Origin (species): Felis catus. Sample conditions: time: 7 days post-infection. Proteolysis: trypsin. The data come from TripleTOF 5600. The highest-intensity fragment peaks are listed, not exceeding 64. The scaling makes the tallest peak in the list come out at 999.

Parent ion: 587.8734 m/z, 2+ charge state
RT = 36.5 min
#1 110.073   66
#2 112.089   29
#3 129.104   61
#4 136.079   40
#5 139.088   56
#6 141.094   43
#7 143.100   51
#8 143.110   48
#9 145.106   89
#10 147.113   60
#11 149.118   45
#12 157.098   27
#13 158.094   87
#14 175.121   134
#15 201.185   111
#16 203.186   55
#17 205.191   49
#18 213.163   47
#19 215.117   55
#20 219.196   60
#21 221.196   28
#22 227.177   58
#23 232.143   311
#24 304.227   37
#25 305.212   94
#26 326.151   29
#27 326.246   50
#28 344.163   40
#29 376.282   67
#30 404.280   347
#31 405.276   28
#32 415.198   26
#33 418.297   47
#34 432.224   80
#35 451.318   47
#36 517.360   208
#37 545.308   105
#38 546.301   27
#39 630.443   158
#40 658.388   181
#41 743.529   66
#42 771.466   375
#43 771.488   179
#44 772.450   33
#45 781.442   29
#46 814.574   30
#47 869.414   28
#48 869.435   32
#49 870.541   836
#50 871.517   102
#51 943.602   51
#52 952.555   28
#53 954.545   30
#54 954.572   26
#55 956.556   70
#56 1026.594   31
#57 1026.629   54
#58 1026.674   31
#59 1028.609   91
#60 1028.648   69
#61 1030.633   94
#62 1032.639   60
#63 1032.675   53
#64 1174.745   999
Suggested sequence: (+304.21)-VILLAEGR
Estimated confidence: likely
Next best: (+304.21)-IVLLAEGR (unlikely)
Measured neutral mass: 1173.732 Da
Fragment matches, assuming the first: y1-NH3+ = 158.094, y1+ = 175.121, y2-NH3+ = 215.117, y2+ = 232.143, whole tag = 305.212, y3-NH3+ = 344.163, a1+ = 376.282, b1+ = 404.280, y4-NH3+ = 415.198, y4+ = 432.224, b2+ = 517.360, y5+ = 545.308, b3+ = 630.443, y6+ = 658.388, b4+ = 743.529, y7+ = 771.466, b5+ = 814.574, b6+ = 943.602, p+ = 1174.745